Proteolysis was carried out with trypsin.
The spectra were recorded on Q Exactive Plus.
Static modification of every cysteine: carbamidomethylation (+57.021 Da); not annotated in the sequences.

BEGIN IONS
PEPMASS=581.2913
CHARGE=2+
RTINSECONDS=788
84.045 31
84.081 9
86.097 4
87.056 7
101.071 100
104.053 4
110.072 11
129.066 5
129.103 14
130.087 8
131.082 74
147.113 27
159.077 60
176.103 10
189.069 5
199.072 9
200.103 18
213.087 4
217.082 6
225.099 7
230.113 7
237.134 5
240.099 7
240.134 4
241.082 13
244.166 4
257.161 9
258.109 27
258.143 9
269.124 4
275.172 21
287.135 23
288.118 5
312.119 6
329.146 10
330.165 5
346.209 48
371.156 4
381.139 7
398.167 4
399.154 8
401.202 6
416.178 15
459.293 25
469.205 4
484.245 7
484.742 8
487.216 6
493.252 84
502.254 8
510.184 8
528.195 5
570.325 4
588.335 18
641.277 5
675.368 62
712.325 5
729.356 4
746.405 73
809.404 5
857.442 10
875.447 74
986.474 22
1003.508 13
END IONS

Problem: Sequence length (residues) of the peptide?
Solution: Number of residues: 11.

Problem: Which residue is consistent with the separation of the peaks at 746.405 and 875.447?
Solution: Delta = 129.042; match: glutamate (E) (residue mass 129.043).

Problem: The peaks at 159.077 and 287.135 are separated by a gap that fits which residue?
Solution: A difference of 128.058 is observed; it matches glutamine (Q), residue mass 128.059.

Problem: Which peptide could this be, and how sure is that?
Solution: {"SAQEASEIAQK": "99%"}

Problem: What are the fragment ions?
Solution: 84.045 -> Imm-E-H2O; 84.081 -> Imm-K-NH3; 86.097 -> Imm-L/I; 101.071 -> Imm-Q; 129.103 -> y1-H2O; 130.087 -> y1-NH3; 131.082 -> a2; 147.113 -> y1; 159.077 -> b2; 199.072 -> int(SE-H2O); 200.103 -> int(AQ); 217.082 -> int(SE); 230.113 -> int(QE-CO); 240.099 -> int(QE-H2O); 257.161 -> y2-H2O; 258.109 -> int(QE); 258.143 -> y2-NH3; 269.124 -> b3-H2O; 275.172 -> y2; 287.135 -> b3; 288.118 -> int(EAS); 329.146 -> int(AQE); 330.165 -> int(SEI); 346.209 -> y3; 398.167 -> b4-H2O; 399.154 -> b4-NH3; 401.202 -> int(ASEI); 416.178 -> b4; 459.293 -> y4; 469.205 -> b5-H2O; 487.216 -> b5; 493.252 -> y9-H2O^2; 502.254 -> y9^2; 570.325 -> y5-H2O; 588.335 -> y5; 675.368 -> y6; 746.405 -> y7; 857.442 -> y8-H2O; 875.447 -> y8; 986.474 -> y9-NH3; 1003.508 -> y9

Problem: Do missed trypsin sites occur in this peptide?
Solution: No, none.

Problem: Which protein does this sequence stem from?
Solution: Succinate--CoA ligase [ADP-forming] subunit beta, mitochondrial (NEZAVI_LOCUS10557, A0A9P0HGM9), residues 66 to 76.

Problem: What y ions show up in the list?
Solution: y1, y2, y3, y4, y5, y6, y7, y8 and y9.